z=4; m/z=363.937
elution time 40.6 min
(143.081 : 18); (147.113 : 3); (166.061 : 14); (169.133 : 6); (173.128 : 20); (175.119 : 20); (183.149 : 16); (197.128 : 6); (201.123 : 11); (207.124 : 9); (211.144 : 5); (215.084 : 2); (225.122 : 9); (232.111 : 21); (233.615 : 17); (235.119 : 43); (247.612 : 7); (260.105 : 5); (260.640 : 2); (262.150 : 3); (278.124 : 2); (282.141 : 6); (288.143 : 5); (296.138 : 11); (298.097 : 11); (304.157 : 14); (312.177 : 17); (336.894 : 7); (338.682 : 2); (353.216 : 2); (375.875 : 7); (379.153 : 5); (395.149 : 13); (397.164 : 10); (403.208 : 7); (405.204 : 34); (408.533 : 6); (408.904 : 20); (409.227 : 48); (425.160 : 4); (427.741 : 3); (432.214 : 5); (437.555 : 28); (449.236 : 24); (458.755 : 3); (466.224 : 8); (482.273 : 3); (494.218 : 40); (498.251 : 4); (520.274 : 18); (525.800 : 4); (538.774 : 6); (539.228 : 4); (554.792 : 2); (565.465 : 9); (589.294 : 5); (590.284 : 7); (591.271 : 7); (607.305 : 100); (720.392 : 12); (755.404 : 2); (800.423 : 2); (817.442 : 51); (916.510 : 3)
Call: [+43.0058]-VPHC[+57.0215]VPISAHHR - 99%
Elemental formula: C62H97N23O16S | Calculated mass: 1451.7204 Da | Cleavages seen: 11 of 11 | From protein: Developmentally-regulated GTP-binding protein 1 (DRG1, Q9Y295) | Protein positions: 264-275 | Neutral mass: 1451.719 Da
Peak identities:
143.081  b1
169.133  int(VP-CO)
173.128  int(IS-CO)
175.119  y1
183.149  int(PI-CO)
197.128  int(VP)
201.123  int(IS)
207.124  int(PH-CO)
211.144  int(PI)
225.122  y3++
232.111  int(C[+57.0215]V-CO)
235.119  int(PH)
260.105  int(C[+57.0215]V)
260.640  y4++
298.097  int(HC[+57.0215])
304.157  y5++
312.177  y2
395.149  int(PHC[+57.0215])
397.164  int(HC[+57.0215]V)
405.204  y10+++
409.227  y7++
432.214  y3-NH3
437.555  y11+++
449.236  y3
458.755  y8++
494.218  int(PHC[+57.0215]V)
520.274  y4
538.774  y9++
589.294  y5-H2O
590.284  y5-NH3
591.271  int(PHC[+57.0215]VP)
607.305  y5
720.392  y6
817.442  y7
916.510  y8

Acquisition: Organism of origin: Homo sapiens. Sample conditions: strain: NB4; material: cells; medium: RPMI-1640; method: label-free nanoLC-MS/MS, Q Exactive, Top10 HCD. The peptides result from digestion with trypsin. Precursors were fragmented using HCD.